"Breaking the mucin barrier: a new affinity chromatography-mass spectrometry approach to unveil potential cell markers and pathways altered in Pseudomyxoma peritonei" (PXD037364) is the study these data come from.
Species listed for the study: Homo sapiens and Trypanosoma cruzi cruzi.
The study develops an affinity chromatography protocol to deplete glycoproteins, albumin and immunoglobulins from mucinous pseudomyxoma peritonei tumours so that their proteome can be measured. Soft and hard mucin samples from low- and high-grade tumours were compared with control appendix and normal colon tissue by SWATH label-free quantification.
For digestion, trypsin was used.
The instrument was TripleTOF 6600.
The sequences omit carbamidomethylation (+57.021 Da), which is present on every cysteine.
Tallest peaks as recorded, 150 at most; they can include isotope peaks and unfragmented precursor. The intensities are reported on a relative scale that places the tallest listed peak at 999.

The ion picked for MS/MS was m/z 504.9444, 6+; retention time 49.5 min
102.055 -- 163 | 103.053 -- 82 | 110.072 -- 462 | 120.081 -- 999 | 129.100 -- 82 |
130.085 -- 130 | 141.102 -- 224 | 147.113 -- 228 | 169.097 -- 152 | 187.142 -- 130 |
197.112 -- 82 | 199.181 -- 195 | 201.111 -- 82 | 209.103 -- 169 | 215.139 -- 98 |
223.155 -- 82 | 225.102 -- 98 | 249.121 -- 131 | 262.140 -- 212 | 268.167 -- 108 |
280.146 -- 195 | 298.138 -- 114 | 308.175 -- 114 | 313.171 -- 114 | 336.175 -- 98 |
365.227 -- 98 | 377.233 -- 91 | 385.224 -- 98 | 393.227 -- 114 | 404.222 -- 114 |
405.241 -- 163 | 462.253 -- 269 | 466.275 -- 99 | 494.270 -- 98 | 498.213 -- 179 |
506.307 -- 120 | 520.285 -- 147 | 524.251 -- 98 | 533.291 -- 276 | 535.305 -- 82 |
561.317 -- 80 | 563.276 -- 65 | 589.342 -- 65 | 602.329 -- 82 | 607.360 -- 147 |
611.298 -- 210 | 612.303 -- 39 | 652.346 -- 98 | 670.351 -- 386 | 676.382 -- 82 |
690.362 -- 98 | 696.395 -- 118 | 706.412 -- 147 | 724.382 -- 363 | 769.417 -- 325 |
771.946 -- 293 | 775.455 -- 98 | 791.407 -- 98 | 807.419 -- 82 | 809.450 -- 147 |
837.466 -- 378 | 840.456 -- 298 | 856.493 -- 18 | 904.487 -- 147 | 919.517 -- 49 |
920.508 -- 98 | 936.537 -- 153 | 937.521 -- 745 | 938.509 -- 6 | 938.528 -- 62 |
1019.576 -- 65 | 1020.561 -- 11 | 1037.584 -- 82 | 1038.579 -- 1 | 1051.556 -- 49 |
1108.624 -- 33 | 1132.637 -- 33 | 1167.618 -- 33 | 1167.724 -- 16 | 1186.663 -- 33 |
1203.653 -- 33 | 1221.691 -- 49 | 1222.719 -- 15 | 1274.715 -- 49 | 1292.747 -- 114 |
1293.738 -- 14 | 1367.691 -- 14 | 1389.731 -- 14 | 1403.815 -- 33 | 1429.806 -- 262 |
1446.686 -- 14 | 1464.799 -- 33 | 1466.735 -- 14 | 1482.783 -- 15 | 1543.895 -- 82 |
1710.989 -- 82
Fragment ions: 147.113 -> y1 +K, 262.140 -> y2 +D, 462.253 -> y4 +SL, 533.291 -> y5 +A, 670.351 -> y6 +H, 769.417 -> y7 +V, 840.456 -> y8 +A, 937.521 -> y9 +P, 313.171 -> y9 3+, 1482.783 -> y14, 904.487 -> y25 3+, 611.298 -> b5, 724.382 -> b6 +L, 837.466 -> b7 +L, 936.537 -> b8 +V, 1037.584 -> b9 +T, 1221.691 -> b11 +LA, 1292.747 -> b12 +A, 1429.806 -> b13 +H, 771.946 -> b14 2+ +L, 1710.989 -> b16 +PA, 920.508 -> b17 2+ +E, 130.085 -> y1-NH3, 652.346 -> y6-H2O, 919.517 -> y9-H2O, 1020.561 -> y10-H2O, 1167.618 -> y11-H2O, 1367.691 -> y13-H2O, 1019.576 -> b9-H2O, 1132.637 -> b10-H2O, 1274.715 -> b12-H2O, 706.412 -> b13-H2O 2+, 199.181 -> a2, 141.102 -> int. PA-CO, 169.097 -> int. PA, 209.103 -> int. AH, 215.139 -> int. TL, 268.167 -> int. PAV, 298.138 -> int. PAE, 308.175 -> int. AVH, 393.227 -> int. LAAH, 498.213 -> int. LSHC, 102.055 -> immonium E, 110.072 -> immonium H, 120.081 -> immonium F, 612.303 -> b5 isotope, 938.528 -> y9 isotope, 1038.579 -> b9 isotope
Assignment: LLSHCLLVTLAAHLPAEFTPAVHASLDK
Posterior probability: 0.99
Next best: none in contention
Mods: only the fixed ones | Chemical formula: C138H222N36O38S | Theoretical neutral mass: 3023.6266 Da | Error: -1.3 ppm | Matched intensity: 70% | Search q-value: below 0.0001 | Protein's organism: Homo sapiens | Measured neutral mass: 3023.623 Da | Residues whose order the peaks leave open: L1-S3, H4-C5, L10-A11, P15-A16, F18-T19, S25-L26